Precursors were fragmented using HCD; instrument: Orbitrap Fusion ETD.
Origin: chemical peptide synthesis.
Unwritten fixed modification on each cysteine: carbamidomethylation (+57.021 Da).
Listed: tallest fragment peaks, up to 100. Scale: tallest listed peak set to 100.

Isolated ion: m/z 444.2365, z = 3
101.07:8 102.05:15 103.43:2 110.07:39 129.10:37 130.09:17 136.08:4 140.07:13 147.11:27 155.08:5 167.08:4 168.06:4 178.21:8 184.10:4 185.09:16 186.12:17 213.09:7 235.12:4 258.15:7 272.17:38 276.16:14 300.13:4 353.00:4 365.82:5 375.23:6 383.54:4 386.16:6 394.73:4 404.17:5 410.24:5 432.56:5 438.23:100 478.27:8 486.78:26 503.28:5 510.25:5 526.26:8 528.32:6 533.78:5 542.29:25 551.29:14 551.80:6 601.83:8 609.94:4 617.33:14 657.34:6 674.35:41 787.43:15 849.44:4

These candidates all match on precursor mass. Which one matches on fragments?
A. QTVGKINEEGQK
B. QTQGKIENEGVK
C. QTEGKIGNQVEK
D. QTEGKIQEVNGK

Answer: C

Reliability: near certain, 99%
Explained peaks: 147.11 y1, 276.16 y2, 375.23 y3, 503.28 y4, 617.33 y5, 674.35 y6, 787.43 y7, 486.78 y9++, 551.29 y10++, 601.83 y11++, 129.10 y1-H2O, 130.09 y1-NH3, 258.15 y2-H2O, 478.27 y9-NH3++, 542.29 y10-H2O++, 213.09 b2-NH3, 526.26 b5-H2O, 101.07 a1, 438.23 precursor-H2O+++, 186.12 int(GK), 300.13 int(GNQ), 102.05 immonium E